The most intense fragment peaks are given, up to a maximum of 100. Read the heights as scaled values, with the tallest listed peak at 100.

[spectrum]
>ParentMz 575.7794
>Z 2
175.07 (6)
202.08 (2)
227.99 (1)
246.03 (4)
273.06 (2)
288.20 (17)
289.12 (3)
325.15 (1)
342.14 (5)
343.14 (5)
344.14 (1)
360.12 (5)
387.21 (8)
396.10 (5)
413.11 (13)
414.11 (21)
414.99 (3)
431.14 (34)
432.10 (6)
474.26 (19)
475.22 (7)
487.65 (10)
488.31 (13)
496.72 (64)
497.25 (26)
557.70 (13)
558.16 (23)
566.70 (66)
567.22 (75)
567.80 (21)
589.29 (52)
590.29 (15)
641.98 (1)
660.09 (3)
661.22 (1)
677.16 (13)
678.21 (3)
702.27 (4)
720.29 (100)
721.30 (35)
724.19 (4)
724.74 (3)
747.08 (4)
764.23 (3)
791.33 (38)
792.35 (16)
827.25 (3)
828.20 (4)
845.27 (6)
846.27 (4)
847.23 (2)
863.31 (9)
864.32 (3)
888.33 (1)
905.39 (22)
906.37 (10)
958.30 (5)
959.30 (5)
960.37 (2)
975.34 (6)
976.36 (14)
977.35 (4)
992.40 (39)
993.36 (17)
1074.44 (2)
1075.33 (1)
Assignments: y1 = 175.07, b3-H2O = 227.99, b3 = 246.03, y2 = 288.20, b4-H2O = 342.14, b4 = 360.12, y3 = 387.21, y7^2 = 396.10, b5-H2O = 413.11, b5-NH3 = 414.11, b5-NH3 M+1 = 414.99, b5 = 431.14, b5 M+1 = 432.10, y4 = 474.26, y4 M+1 = 475.22, y9-H2O^2 = 487.65, y9^2 = 496.72, precursor-H2O^2 = 566.70, y5 = 589.29, y5 M+1 = 590.29, b7-NH3 = 660.09, b7-NH3 M+1 = 661.22, b7 = 677.16, b7 M+1 = 678.21, y6-H2O = 702.27, y6 = 720.29, y6 M+1 = 721.30, b8 = 764.23, y7 = 791.33, y7 M+1 = 792.35, b9-H2O = 845.27, b9 = 863.31, b9 M+1 = 864.32, y8-NH3 = 888.33, y8 = 905.39, y8 M+1 = 906.37, b10-H2O = 958.30, b10-NH3 = 959.30, b10-NH3 M+1 = 960.37, y9-NH3 = 975.34, b10 = 976.36, b10 M+1 = 977.35, y9 = 992.40, y9 M+1 = 993.36
Candidates: {"SASNAMDSVLR": "99%"}
Molecular formula: C45H79N15O18S; Mass error: -0.5 ppm; Protein match: General transcription and DNA repair factor IIH subunit TFB2 (TFB2, Q02939); Order taken from the database: S1-A2

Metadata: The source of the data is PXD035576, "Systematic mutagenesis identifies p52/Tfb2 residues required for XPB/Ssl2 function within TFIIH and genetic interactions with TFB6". This one is from Saccharomyces cerevisiae. The sample: material: Rad3-protein A immunoprecipitate (TFIIH) from whole-cell extract; medium: CSM minus leucine; extract: IgG pull-down, TEV elution, trypsin digest. Cleaved with trypsin. MS instrument: Orbitrap Eclipse. MS2 resolution: low (0.5 m/z tolerance).